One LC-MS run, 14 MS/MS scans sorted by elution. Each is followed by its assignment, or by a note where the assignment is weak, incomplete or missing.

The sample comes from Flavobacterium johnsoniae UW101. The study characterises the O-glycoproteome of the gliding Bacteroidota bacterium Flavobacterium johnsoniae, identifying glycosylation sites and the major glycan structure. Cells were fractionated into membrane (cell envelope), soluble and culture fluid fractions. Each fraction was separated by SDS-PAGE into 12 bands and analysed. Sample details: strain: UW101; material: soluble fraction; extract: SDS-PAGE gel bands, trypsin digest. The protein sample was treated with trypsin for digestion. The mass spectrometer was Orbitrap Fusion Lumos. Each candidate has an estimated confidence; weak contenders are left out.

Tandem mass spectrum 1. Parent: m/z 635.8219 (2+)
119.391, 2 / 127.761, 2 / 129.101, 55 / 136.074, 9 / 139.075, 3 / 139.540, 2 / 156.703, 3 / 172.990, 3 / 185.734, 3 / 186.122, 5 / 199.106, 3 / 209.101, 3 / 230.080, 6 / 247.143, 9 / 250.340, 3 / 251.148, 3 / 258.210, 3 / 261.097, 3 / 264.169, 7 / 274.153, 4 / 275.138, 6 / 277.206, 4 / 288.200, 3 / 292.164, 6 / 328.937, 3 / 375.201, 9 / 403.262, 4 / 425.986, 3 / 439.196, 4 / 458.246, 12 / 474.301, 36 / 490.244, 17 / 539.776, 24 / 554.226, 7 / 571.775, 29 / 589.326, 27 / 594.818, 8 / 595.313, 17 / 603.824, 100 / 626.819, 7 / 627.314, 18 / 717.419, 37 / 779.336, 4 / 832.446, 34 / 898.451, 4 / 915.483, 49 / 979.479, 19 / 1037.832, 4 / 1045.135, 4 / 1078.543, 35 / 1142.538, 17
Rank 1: KYM[+15.9949]DKDATVR[+28.0313] - highly likely
Source protein: Dipeptidyl-peptidase (Fjoh_0416, A5FMW8)
Annotated peaks: 136.074 (imm(Y)), 186.122 (y1-NH3+), 264.169 (a2+), 274.153 (b2-H2O+), 275.138 (b2-NH3+), 292.164 (b2+), 375.201 (b3-CH4SO+), 403.262 (y3+), 439.196 (b3+), 458.246 (y8-CH4SO++), 474.301 (y4+), 490.244 (y8++), 539.776 (y9-CH4SO++), 554.226 (b4+), 571.775 (y9++), 589.326 (y5+), 603.824 (precursor-CH4SO++), 626.819 (precursor-H2O++), 627.314 (precursor-NH3++), 717.419 (y6+), 779.336 (b6-H2O+), 832.446 (y7+), 915.483 (y8-CH4SO+), 979.479 (y8+), 1078.543 (y9-CH4SO+), 1142.538 (y9+)

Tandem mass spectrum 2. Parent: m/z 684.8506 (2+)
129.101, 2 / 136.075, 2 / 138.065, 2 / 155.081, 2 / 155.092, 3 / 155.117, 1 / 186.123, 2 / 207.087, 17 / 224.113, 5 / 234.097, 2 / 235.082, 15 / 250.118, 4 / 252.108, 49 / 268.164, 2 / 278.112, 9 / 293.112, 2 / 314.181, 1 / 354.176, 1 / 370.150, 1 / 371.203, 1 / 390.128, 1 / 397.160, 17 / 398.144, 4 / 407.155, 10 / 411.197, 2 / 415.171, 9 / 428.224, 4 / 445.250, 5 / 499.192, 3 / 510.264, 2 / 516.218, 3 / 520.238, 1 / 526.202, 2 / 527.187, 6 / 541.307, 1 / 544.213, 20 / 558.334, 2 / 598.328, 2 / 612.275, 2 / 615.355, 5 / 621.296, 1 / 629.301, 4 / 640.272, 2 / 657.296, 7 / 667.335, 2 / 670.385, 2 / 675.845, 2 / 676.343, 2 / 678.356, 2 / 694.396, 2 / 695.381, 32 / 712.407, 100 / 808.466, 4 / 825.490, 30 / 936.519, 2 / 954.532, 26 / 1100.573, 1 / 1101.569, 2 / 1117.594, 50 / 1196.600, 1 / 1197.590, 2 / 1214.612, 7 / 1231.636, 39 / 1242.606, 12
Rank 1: HNYEIPGIGGQR[+28.0313] - highly likely
Source protein: 2OG-Fe(II) oxygenase (Fjoh_2839, A5FG14)
Annotated peaks: 136.075 (imm(Y)), 155.081 (int PG), 186.123 (y1-NH3+), 224.113 (a2+), 234.097 (b2-H2O+), 235.082 (b2-NH3+), 250.118 (int NY-CO), 252.108 (b2+), 268.164 (int IPG), 278.112 (int NY), 293.112 (int YE), 314.181 (y2-NH3+), 371.203 (y3-NH3+), 397.160 (b3-H2O+), 398.144 (b3-NH3+), 407.155 (int NYE), 415.171 (b3+), 428.224 (y4-NH3+), 445.250 (y4+), 510.264 (int PGIGGQ), 516.218 (a4+), 520.238 (int NYEI), 526.202 (b4-H2O+), 527.187 (b4-NH3+), 541.307 (y5-NH3+), 544.213 (b4+), 558.334 (y5+), 598.328 (y6-NH3+), 615.355 (y6+), 629.301 (a5+), 640.272 (b5-NH3+), 657.296 (b5+), 675.845 (precursor-H2O++), 676.343 (precursor-NH3++), 695.381 (y7-NH3+), 712.407 (y7+), 808.466 (y8-NH3+), 825.490 (y8+), 936.519 (y9-H2O+), 954.532 (y9+), 1100.573 (y10-NH3+), 1117.594 (y10+), 1214.612 (y11-NH3+), 1231.636 (y11+)

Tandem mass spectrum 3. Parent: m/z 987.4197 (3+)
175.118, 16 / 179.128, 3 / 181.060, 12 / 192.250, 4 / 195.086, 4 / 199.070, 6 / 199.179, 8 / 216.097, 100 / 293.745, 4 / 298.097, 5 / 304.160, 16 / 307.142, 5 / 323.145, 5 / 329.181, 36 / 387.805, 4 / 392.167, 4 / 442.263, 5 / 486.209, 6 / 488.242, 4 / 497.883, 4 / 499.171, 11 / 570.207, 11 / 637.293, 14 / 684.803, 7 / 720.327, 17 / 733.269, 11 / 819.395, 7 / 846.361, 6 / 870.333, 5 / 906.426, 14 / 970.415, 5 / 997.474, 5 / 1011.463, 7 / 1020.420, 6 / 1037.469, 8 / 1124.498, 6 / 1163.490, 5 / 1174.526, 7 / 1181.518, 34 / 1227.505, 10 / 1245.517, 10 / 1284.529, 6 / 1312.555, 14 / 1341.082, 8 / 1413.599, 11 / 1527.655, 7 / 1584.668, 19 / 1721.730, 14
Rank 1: SQLISC[+57.0215]HNAYHGNTMGSMSVM[+15.9949]GFEER as its M+1 isotope - more likely than not; or SQLISC[+57.0215]HNAYHGNTMGSM[+15.9949]SVMGFEER as its M+1 isotope - less likely
Localization is not certain.
Source protein: Aminotransferase (Fjoh_2591, A5FGQ7)
Annotated peaks (first sequence): 175.118 (y1+), 195.086 (int HG), 199.070 (b2-NH3+), 216.097 (b2+), 298.097 (int C[+57.0215]H), 304.160 (y2+), 323.145 (int HNA), 329.181 (b3+), 442.263 (b4+), 486.209 (int HNAY), 499.171 (int SC[+57.0215]HN), 637.293 (y5+), 684.803 (b12++), 720.327 (y6-CH4SO+), 819.395 (y7-CH4SO+), 906.426 (y8-CH4SO+), 1011.463 (b9+), 1037.469 (y9-CH4SO+), 1124.498 (y10-CH4SO+), 1174.526 (b10+), 1181.518 (y11-CH4SO+), 1227.505 (y11-H2O+), 1245.517 (y11+), 1312.555 (y12-CH4SO+), 1413.599 (y13-CH4SO+), 1527.655 (y14-CH4SO+), 1584.668 (y15-CH4SO+), 1721.730 (y16-CH4SO+)

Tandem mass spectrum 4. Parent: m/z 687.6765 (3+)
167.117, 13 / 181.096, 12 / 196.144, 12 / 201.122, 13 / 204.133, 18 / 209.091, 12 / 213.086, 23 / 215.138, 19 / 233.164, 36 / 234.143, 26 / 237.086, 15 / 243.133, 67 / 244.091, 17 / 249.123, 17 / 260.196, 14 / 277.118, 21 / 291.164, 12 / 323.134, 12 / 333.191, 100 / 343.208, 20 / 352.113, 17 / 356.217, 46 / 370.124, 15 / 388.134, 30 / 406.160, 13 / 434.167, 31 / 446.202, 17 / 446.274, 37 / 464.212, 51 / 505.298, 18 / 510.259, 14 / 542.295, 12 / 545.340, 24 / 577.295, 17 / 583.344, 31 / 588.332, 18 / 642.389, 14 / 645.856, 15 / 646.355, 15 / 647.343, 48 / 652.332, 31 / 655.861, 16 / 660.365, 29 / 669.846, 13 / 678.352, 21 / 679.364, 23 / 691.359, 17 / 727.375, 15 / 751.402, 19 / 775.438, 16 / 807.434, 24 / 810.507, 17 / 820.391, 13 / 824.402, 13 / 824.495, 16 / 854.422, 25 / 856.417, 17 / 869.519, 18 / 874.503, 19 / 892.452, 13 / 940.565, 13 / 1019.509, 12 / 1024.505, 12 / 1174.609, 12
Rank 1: FIIDHTEVSPDFN[+0.9840]GKGVGK - highly likely
Source protein: GCN5-related N-acetyltransferase (Fjoh_3492, A5FE68)
Annotated peaks: 204.133 (y2+), 233.164 (a2+), 510.259 (y10++), 545.340 (y6+), 660.365 (y7+), 727.375 (b6+), 807.434 (y8+), 856.417 (b7+), 1019.509 (y10+), 1024.505 (b9-H2O+)

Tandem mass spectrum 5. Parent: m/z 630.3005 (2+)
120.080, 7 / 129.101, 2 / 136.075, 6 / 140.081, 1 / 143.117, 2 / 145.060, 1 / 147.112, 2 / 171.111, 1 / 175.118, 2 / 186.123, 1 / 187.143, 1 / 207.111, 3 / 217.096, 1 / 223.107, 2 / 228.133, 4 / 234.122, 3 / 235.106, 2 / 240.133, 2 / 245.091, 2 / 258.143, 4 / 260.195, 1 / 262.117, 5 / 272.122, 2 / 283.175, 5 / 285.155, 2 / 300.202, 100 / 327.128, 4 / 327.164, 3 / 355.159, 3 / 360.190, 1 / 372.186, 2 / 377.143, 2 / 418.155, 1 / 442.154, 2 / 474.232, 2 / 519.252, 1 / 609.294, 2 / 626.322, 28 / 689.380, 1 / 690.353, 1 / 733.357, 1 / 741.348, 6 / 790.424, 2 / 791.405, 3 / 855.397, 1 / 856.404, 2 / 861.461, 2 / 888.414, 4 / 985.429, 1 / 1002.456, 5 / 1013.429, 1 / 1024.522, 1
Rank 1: SGINFDPNDPR[+28.0313] - highly likely
Source protein: Glu/Leu/Phe/Val dehydrogenase, C terminal (Fjoh_0457, A5FMS4)
Annotated peaks: 120.080 (imm(F)), 143.117 (int GI-CO), 145.060 (b2+), 171.111 (int GI), 186.123 (y1-NH3+), 228.133 (int IN), 234.122 (int NF-CO), 240.133 (b3-H2O+), 258.143 (b3+), 262.117 (int NF), 283.175 (y2-NH3+), 285.155 (int GIN), 300.202 (y2+), 327.128 (int DPN), 355.159 (b4-NH3+), 372.186 (b4+), 377.143 (int NFD), 442.154 (int DPND), 519.252 (b5+), 609.294 (y5-NH3+), 626.322 (y5+), 741.348 (y6+), 888.414 (y7+), 985.429 (y8-NH3+), 1002.456 (y8+)

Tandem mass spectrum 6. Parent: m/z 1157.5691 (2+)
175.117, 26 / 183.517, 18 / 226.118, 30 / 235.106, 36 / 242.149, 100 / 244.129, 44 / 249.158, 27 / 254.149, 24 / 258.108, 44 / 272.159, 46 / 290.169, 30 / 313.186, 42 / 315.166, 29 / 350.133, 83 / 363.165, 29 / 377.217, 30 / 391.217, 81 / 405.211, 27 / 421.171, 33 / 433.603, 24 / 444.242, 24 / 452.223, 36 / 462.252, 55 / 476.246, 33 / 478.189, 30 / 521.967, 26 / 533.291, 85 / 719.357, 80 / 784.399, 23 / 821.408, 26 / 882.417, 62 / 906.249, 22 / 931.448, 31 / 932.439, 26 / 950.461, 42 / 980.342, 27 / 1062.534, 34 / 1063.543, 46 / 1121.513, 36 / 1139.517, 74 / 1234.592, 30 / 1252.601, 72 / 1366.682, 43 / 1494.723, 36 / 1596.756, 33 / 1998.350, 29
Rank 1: AGIYADKTEIIEQYGEAATE[+14.0157]K - highly likely
Source protein: Short-chain dehydrogenase/reductase SDR (Fjoh_3192, A5FF05)
Annotated peaks: 235.106 (int YA), 242.149 (b3+), 244.129 (int DK), 258.108 (int EQ), 272.159 (y2-H2O+), 290.169 (y2+), 315.166 (int ADK), 350.133 (int YAD), 377.217 (a4+), 391.217 (y3+), 405.211 (b4+), 421.171 (int EQY), 444.242 (y4-H2O+), 462.252 (y4+), 476.246 (b5+), 478.189 (int EQYG), 533.291 (y5+), 719.357 (y7+), 882.417 (y8+), 931.448 (b9-H2O+), 932.439 (b9-NH3+), 1062.534 (b10+), 1121.513 (y10-H2O+), 1139.517 (y10+), 1234.592 (y11-H2O+), 1252.601 (y11+), 1494.723 (y13+)

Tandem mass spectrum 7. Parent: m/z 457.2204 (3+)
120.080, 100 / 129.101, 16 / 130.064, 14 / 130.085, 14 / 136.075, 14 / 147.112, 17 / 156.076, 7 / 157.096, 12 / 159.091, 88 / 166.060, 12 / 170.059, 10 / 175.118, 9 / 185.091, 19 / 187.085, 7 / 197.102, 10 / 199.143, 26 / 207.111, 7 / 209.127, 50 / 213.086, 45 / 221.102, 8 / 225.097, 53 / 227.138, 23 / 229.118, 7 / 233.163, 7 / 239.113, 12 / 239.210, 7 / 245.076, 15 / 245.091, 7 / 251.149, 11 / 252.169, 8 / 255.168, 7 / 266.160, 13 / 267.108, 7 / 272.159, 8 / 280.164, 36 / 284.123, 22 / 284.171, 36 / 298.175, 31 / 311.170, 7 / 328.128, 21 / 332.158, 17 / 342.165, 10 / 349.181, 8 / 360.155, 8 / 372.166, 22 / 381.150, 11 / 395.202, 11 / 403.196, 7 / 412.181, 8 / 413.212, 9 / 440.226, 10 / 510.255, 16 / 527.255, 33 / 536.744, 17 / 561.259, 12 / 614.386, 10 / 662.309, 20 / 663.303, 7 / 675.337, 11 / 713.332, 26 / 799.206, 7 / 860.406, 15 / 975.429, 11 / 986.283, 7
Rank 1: [+26.0157]-ISAPDFWNEHK - highly likely
Source protein: UDP-N-acetylglucosamine 2-epimerase (Fjoh_1039, A5FL47)
Annotated peaks: 120.080 (imm(F)), 129.101 (y1-H2O+), 130.085 (y1-NH3+), 147.112 (y1+), 159.091 (imm(W)), 185.091 (int PD-CO), 199.143 (a2+), 207.111 (y3++), 209.127 (b2-H2O+), 213.086 (int PD), 227.138 (b2+), 239.113 (int EH-CO), 266.160 (y2-H2O+), 267.108 (int EH), 280.164 (b3-H2O+), 284.123 (int APD), 284.171 (y2+), 298.175 (b3+), 360.155 (int PDF), 381.150 (int NEH), 395.202 (y3-H2O+), 413.212 (y3+), 510.255 (b5+), 527.255 (y4+), 536.744 (y8++), 713.332 (y5+), 860.406 (y6+), 975.429 (y7+)

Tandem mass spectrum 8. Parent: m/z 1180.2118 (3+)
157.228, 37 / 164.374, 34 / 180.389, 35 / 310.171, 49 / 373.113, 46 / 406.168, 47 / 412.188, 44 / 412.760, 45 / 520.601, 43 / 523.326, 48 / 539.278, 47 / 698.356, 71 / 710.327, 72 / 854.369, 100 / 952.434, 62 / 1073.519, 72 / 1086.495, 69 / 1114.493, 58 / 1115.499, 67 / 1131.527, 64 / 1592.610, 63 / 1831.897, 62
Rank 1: GGYRFEGSPYKN[+0.9840]GTTIGDLNSYSGGLGYSFGSTK - about even; or GGYRFEGSPYKNGTTIGDLN[+0.9840]SYSGGLGYSFGSTK - less likely
Annotated peaks (first sequence): 539.278 (y5+), 710.327 (b6+), 854.369 (b8+), 1073.519 (y11+), 1086.495 (a10+), 1114.493 (b10+), 1115.499 (b10+ 13C)

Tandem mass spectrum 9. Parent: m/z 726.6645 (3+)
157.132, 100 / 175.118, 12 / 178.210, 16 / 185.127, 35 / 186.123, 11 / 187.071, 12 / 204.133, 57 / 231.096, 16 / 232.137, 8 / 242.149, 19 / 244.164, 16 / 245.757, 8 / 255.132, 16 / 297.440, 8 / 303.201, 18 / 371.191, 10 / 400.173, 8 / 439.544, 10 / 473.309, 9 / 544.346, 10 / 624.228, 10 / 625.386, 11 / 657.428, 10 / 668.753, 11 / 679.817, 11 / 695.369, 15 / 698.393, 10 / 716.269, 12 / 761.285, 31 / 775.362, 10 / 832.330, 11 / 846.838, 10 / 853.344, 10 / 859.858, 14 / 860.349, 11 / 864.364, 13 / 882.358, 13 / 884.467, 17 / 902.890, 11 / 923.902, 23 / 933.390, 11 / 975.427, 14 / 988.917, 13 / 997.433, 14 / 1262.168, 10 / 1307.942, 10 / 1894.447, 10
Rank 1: ALFTEEEYAENADLAGLVGK with a calcium ion in place of two protons (+37.947 Da); the site is not settled - about even
Annotated peaks: 157.132 (a2+), 185.127 (b2+), 186.123 (y2-H2O+), 187.071 (int AD), 204.133 (y2+), 231.096 (int TE), 242.149 (int LAG), 303.201 (y3+), 371.191 (int ADLA), 473.309 (y5+), 544.346 (y6+), 657.428 (y7+), 679.817 (y13++), 864.364 (y16-H2O++), 923.902 (y17++), 988.917 (y18-NH3++), 997.433 (y18++)

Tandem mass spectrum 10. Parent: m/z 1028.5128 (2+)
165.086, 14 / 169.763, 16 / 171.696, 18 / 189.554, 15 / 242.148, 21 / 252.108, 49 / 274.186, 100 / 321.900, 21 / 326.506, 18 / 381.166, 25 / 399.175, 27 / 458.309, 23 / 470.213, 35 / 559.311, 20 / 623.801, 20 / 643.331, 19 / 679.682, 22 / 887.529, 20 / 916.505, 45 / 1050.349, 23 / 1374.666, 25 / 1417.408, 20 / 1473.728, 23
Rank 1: HNFAIVDEVDSVLIDDAR[+28.0313] - about even
Annotated peaks: 252.108 (b2+), 274.186 (y2+), 381.166 (b3-H2O+), 399.175 (b3+), 470.213 (b4+), 916.505 (y8+), 1374.666 (y12+), 1473.728 (y13+)

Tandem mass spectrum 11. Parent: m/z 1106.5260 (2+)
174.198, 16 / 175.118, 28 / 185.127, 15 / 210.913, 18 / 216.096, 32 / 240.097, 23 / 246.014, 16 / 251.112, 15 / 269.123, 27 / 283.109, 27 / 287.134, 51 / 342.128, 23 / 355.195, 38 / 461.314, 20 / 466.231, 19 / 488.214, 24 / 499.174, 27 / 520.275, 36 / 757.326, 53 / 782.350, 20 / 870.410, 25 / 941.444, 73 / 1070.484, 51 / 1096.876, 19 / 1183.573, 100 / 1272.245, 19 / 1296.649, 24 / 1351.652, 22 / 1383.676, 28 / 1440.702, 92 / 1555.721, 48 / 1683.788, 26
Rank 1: QSAIEQDGSIIEALSNAM[+31.9898]FR - highly likely
Source protein: Translation initiation factor IF-1 (infA, A5FN00)
Annotated peaks: 175.118 (y1+), 185.127 (int AI), 216.096 (b2+), 269.123 (b3-H2O+), 287.134 (b3+), 757.326 (y6+), 870.410 (y7+), 941.444 (y8+), 1070.484 (y9+), 1183.573 (y10+), 1296.649 (y11+), 1383.676 (y12+), 1440.702 (y13+), 1555.721 (y14+), 1683.788 (y15+)

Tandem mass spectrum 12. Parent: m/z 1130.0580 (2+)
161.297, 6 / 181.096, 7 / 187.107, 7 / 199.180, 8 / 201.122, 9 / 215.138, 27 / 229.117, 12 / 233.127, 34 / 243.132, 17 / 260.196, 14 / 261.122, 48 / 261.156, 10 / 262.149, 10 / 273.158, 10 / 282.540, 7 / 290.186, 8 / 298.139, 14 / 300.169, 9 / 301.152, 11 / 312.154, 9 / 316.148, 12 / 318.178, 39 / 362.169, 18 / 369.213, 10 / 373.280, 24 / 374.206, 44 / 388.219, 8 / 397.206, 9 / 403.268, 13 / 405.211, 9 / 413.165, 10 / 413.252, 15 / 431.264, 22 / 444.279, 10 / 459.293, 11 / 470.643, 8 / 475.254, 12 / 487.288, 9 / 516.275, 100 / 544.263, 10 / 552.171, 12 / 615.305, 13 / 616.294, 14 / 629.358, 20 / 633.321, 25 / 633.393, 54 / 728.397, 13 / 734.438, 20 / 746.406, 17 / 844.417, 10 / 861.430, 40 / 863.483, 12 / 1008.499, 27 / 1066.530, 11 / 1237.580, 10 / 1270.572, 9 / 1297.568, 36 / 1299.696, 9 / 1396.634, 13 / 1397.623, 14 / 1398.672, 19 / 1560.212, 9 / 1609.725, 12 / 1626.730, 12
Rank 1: [+26.0157]-KYLSDLDFC[+57.0215]EVETPYLIK - highly likely
Source protein: Aspartate--tRNA ligase (aspS, A5FKJ2)
Annotated peaks: 201.122 (int LS), 229.117 (int DL), 233.127 (int PY-CO), 260.196 (y2+), 261.122 (int PY), 290.186 (a2+), 298.139 (int LSD-H2O), 300.169 (b2-H2O+), 301.152 (b2-NH3+), 316.148 (int LSD), 318.178 (b2+), 362.169 (int TPY), 373.280 (y3+), 374.206 (int PYL), 403.268 (a3+), 413.252 (b3-H2O+), 431.264 (b3+), 475.254 (int TPYL), 487.288 (int PYLI), 552.171 (int DFC[+57.0215]E), 615.305 (b5-H2O+), 616.294 (b5-NH3+), 633.321 (b5+), 633.393 (y5+), 728.397 (b6-H2O+), 734.438 (y6+), 746.406 (b6+), 861.430 (b7+), 863.483 (y7+), 1008.499 (b8+), 1297.568 (b10+), 1396.634 (b11+), 1626.730 (b13+)

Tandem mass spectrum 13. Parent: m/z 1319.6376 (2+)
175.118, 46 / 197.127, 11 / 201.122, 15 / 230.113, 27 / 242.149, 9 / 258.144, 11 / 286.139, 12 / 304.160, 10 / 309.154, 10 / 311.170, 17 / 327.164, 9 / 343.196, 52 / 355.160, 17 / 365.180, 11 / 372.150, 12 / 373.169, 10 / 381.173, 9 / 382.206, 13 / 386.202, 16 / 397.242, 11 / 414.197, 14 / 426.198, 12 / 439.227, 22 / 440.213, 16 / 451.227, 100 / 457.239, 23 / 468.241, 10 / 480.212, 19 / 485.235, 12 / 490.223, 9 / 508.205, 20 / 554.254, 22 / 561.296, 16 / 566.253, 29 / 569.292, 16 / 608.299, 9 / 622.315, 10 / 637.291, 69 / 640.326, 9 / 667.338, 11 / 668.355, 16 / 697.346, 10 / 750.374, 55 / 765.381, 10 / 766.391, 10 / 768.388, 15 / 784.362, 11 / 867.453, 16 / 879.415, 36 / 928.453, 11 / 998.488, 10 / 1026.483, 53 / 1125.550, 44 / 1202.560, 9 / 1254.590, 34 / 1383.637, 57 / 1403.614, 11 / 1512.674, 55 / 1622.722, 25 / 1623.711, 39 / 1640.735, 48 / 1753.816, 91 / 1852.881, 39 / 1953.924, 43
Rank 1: AGAN[+0.9840]GLSLTVLQEEEVFEIADFER - highly likely
Source protein: DEAD/DEAH box helicase domain protein (Fjoh_2850, A5FFZ1)
Annotated peaks: 175.118 (y1+), 201.122 (int LS), 242.149 (int LQ), 258.144 (int GLS), 286.139 (int N[+0.9840]GL), 304.160 (y2+), 372.150 (b5+), 373.169 (int N[+0.9840]GLS), 451.227 (y3+), 457.239 (a6+), 485.235 (b6+), 554.254 (b7-H2O+), 566.253 (y4+), 637.291 (y5+), 667.338 (b8-H2O+), 750.374 (y6+), 768.388 (b9-H2O+), 867.453 (b10-H2O+), 879.415 (y7+), 1026.483 (y8+), 1125.550 (y9+), 1254.590 (y10+), 1383.637 (y11+), 1512.674 (y12+), 1622.722 (y13-H2O+), 1623.711 (y13-NH3+), 1640.735 (y13+), 1753.816 (y14+), 1852.881 (y15+), 1953.924 (y16+)

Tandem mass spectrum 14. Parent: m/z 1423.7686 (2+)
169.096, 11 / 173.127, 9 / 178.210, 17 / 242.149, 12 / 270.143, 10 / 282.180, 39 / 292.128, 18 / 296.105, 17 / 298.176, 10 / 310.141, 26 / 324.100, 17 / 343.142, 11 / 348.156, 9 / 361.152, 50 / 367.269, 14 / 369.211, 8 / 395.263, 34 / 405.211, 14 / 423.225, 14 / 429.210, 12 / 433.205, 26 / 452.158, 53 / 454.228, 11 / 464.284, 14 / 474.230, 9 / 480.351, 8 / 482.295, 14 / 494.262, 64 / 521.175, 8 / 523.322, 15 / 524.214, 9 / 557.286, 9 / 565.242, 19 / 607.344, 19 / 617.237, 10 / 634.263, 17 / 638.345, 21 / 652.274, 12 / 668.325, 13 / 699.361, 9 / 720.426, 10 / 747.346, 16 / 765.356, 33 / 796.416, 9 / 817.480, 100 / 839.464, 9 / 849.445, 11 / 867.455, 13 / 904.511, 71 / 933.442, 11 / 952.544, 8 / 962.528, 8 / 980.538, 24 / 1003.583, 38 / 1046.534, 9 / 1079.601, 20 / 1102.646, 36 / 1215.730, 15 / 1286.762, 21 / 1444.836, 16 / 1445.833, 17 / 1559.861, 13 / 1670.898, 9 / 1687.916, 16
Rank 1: SLC[+57.0215]YQLPALIQDGTAIVVSPLIALM[+31.9898]K - highly likely
Source protein: DNA helicase RecQ (Fjoh_0281, A5FNA4)
Annotated peaks: 169.096 (int PA), 173.127 (a2+), 242.149 (int QL), 282.180 (int LPA), 292.128 (y2-H2O+), 296.105 (int C[+57.0215]Y-CO), 298.176 (int SPL), 310.141 (y2+), 324.100 (int C[+57.0215]Y), 343.142 (b3-H2O+), 348.156 (int ALM[+31.9898]), 361.152 (b3+), 395.263 (int LPAL), 405.211 (y3-H2O+), 423.225 (y3+), 452.158 (int C[+57.0215]YQ), 494.262 (y4+), 523.322 (int PALIQ), 524.214 (b4+), 565.242 (int LC[+57.0215]YQ), 607.344 (y5+), 634.263 (b5-H2O+), 638.345 (int PALIQD), 652.274 (b5+), 720.426 (y6+), 747.346 (b6-H2O+), 765.356 (b6+), 817.480 (y7+), 904.511 (y8+), 933.442 (b8+), 1003.583 (y9+), 1046.534 (b9+), 1102.646 (y10+), 1215.730 (y11+), 1286.762 (y12+), 1444.836 (y14+), 1445.833 (y14+ 13C), 1559.861 (y15+), 1670.898 (y16-NH3+), 1687.916 (y16+)